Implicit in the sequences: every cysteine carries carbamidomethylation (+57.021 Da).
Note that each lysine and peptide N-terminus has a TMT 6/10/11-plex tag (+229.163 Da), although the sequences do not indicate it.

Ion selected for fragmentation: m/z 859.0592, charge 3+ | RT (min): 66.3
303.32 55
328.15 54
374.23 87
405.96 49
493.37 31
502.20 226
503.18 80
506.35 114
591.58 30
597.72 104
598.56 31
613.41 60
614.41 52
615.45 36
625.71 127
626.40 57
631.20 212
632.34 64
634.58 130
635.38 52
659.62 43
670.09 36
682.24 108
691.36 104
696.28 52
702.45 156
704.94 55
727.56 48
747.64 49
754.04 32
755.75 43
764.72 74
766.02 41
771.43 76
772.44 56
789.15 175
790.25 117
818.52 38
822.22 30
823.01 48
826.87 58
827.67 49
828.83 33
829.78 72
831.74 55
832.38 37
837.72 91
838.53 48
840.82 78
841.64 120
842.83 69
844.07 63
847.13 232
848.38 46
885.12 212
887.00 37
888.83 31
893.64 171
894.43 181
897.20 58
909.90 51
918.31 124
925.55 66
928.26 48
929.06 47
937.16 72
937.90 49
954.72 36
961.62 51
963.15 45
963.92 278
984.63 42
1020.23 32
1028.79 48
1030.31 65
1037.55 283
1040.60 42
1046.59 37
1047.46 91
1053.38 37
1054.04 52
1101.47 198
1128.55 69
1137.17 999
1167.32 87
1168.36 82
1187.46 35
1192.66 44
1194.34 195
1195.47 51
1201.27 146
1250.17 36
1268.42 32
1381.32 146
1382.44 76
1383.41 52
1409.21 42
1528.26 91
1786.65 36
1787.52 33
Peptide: LYSCGDQNTLM[Oxidation]EESAEQAQR
How sure: very strong
Modified residues: oxidation on M11
Elemental formula: C101[13C]4H168N29[15N]O41S2
Precursor error: +1.1 ppm
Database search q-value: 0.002
Residues whose order the peaks leave open: L1-Y2, S3-Q7
Labelled peaks:
- y3, 374.23
- y4, 502.20
- y4 iso1, 503.18
- b2, 506.35
- y10++, 597.72
- y5, 631.20
- y5 iso1, 632.34
- b10-H2O++, 682.24
- b10++, 691.36
- y6, 702.45
- y12++, 704.94
- b11++, 764.72
- y7, 789.15
- b13-H2O++, 885.12
- b13++, 893.64
- y8, 918.31
- b15-H2O++, 963.92
- y9-NH3, 1030.31
- b16++, 1037.55
- y9, 1047.46
- b7, 1053.38
- b17++, 1101.47
- b18++, 1137.17
- b8, 1167.32
- y10, 1194.34
- y10 iso1, 1195.47
- b19++, 1201.27
- b9, 1268.42
- b10, 1381.32
- b10 iso1, 1382.44
- b13, 1786.65
- b13 iso1, 1787.52

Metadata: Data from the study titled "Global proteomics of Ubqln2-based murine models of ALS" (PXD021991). The study covers Homo sapiens and Mus musculus. The sample: material: hippocampus; tmt channels: Ubqln2 knockout and wild type littermates mixed; method: TMT10-plex SPS-MS3, Orbitrap Fusion; fraction: 10. Protein digestion was performed with trypsin. Fragmentation method: CID. Low-resolution MS/MS; allow 0.5 m/z on fragment masses.